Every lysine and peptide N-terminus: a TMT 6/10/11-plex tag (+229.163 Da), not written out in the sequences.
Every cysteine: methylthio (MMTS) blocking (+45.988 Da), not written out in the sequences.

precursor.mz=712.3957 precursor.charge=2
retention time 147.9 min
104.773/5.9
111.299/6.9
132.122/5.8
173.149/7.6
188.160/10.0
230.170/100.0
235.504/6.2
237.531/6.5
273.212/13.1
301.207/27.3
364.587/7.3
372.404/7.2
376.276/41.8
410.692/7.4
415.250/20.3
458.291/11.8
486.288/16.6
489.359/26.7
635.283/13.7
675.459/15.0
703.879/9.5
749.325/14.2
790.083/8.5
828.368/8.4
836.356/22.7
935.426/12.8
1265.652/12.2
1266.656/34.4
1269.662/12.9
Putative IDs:
* ANACNSVIK	near certain, 99%
Mods: only the fixed ones
Error: +2.8 ppm
Share of listed intensity explained: 70%
Cleavages seen: 8 of 8
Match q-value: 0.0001
Neutral mass: 1422.777 Da
Order not fixed by the main ion series: none
Fragment ions:
230.170: whole tag
273.212: a1
301.207: b1
376.276: y1
415.250: b2
458.291: a3
486.288: b3
489.359: y2
635.283: b4
675.459: y4
703.879: precursor-NH3^2+
749.325: b5
836.356: b6
935.426: b7

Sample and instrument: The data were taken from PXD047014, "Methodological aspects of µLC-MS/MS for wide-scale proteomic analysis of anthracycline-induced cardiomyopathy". The analysed material came from Oryctolagus cuniculus. Recorded for this sample: strain: New Zealand White; material: left ventricular myocardium; tmt channels: daunorubicin-treated and saline control, 3 animals each. Enzyme: trypsin. Instrument: Q Exactive (fragmentation by HCD).